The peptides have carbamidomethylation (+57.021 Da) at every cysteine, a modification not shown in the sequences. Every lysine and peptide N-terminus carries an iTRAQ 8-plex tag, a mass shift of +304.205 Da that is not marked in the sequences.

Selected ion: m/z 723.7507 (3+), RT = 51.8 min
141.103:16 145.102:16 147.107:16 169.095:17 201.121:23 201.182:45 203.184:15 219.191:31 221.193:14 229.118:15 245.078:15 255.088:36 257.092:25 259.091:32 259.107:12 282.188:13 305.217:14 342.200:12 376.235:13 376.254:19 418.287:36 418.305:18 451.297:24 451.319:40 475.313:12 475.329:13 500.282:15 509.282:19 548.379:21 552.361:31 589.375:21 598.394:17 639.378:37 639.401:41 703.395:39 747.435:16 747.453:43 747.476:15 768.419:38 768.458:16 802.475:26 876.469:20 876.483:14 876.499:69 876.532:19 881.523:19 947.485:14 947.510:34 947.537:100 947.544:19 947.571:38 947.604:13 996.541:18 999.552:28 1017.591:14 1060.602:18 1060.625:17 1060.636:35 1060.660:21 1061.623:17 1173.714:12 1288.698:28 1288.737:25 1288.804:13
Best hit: LTLDEALLDLESTK (prob. 99%)
PTMs: only the fixed ones | Monoisotopic mass: 2168.2401 Da | Precursor mass error: -4.5 ppm | Backbone bonds with an ion: 10 of 13 | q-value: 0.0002 | Protein match: MalT-like TPR region domain-containing protein (Ahy_A04g019521, A0A445DG49) | Position in protein: 416-429 | Species: Arachis hypogaea | Residues whose order the peaks leave open: T2-D4, L10-E11
Annotation:
y1+: 451.319
y2+: 552.361
y3+: 639.401
y5+: 881.523
y6+: 996.541
y13++: 876.483
b1+: 418.305
b4+: 747.453
b5+: 876.499
b6+: 947.537
b7+: 1060.625
b8+: 1173.714
b9+: 1288.737
y10-NH3++: 703.395
b7+ M+1: 1061.623

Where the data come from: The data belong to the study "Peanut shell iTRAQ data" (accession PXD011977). The sample under study is from Arachis hypogaea. Sample conditions: run type: fraction series; material: shell; extract: high-pH reversed-phase peptide fraction; itraq channels: mixed treatment conditions. The protease here was trypsin. The mass spectrometer was TripleTOF 5600.